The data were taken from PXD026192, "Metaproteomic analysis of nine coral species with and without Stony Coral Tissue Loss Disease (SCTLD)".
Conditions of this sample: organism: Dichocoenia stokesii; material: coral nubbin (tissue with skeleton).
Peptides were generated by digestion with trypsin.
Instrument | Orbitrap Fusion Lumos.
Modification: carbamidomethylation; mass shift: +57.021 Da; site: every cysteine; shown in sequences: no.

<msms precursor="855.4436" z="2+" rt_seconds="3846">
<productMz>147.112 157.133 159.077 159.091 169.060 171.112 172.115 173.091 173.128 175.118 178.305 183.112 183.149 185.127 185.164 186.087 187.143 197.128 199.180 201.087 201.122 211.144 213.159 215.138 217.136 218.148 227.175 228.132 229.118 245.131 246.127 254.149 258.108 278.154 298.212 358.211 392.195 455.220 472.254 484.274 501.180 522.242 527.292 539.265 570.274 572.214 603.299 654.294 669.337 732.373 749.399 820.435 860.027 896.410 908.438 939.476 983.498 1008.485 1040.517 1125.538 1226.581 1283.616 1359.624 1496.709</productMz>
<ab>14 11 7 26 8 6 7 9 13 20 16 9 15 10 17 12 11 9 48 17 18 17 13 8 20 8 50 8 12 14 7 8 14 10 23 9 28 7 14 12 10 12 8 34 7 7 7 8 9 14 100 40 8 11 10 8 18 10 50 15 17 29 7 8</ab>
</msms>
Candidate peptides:
* LLAEGWGYAPLFNMK [firm]
Mods: none | Calculated monoisotopic mass: 1708.8647 Da | Cleavages seen: 12 of 14 | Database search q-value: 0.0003 | Observed mass: 1708.873 Da | Order taken from the database: P10-L11
Fragment matches: y_1+ 147.112, int. LA-CO 157.133, imm W 159.091, int. AE-CO 173.091, int. PL-CO 183.149, int. LA 185.127, a_2+ 199.180, int. AE 201.087, int. PL 211.144, b_2+ 227.175, int. AEG 258.108, y_2+ 278.154, b_3+ 298.212, int. PLF 358.211, y_3+ 392.195, int. PLFN 472.254, b_5+ 484.274, y_4-NH3+ 522.242, y_4+ 539.265, y_6-NH3+ 732.373, y_6+ 749.399, y_7+ 820.435, y_8+ 983.498, y_9+ 1040.517, y_11+ 1283.616